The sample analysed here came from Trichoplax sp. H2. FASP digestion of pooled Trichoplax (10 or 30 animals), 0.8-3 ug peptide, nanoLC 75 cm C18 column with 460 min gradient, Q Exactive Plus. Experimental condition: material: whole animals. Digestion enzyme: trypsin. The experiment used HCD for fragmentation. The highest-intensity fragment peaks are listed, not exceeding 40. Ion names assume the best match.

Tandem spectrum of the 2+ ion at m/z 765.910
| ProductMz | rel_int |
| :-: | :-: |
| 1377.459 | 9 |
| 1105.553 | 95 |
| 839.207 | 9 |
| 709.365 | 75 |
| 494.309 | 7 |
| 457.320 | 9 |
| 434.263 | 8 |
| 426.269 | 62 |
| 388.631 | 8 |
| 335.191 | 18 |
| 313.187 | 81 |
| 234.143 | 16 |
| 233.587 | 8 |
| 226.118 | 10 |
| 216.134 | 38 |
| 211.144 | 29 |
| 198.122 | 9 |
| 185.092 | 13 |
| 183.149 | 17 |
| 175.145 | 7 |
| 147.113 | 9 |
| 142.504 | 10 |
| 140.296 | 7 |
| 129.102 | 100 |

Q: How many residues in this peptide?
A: The peptide is 15 residues long.

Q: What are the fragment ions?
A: y1-H2O 129.10, y11 1105.55, internal PSK 313.19, y14^2 709.37, b4 426.27, y2-H2O 216.13, b2 211.14, y3 335.19, a2 183.15, y2 234.14, internal PS 185.09, internal PQ 226.12, y1 147.11, internal PQ-CO 198.12, y4 434.26

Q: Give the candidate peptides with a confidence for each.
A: IPSKPQSASSNVTSK
Match probability: 99%